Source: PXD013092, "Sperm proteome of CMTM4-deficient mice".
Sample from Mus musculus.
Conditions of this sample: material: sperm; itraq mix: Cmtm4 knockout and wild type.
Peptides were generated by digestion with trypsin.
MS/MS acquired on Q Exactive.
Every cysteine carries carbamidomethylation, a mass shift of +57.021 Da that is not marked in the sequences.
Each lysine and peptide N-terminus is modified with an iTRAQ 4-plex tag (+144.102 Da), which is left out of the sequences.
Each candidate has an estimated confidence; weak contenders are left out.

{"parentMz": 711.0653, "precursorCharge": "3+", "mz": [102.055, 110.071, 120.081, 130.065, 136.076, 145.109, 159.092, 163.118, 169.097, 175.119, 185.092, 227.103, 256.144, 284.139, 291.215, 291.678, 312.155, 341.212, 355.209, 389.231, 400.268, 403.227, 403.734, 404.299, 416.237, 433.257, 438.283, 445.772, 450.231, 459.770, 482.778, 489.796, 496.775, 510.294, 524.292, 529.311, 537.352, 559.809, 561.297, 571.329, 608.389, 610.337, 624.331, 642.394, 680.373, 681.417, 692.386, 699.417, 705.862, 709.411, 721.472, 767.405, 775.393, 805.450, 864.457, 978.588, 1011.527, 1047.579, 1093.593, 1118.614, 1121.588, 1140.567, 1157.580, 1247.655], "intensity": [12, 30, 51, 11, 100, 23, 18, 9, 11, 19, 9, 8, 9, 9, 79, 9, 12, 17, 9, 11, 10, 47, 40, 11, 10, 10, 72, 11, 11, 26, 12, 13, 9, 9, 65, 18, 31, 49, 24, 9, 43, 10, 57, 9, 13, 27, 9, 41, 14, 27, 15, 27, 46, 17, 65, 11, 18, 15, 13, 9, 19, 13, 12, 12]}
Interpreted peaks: y1 at 291.215 | y2 at 438.283 | y3 at 537.352 | y4 at 608.389 | y5 at 721.472 | b4 at 805.450 | b4 2+ at 403.227 | b5 2+ at 459.770 | b6 at 1047.579 | b6 2+ at 524.292 | b7 at 1118.614 | b7 2+ at 559.809 | b8 at 1247.655 | b8 2+ at 624.331 | b9 2+ at 705.862 | imm E at 102.055 | imm F at 120.081 | imm Y at 136.076 | tag ion at 145.109
Peptide candidates: {"MKQELEAEYLAVFK": "99%"}
Mods: only the fixed ones; Molecular formula: C90[13C]9H159N20[15N]3O26S; Theoretical neutral mass: 2130.1760 Da; Mass error: -0.9 ppm; Intensity explained: 50%; Backbone bonds with an ion: 10 of 13; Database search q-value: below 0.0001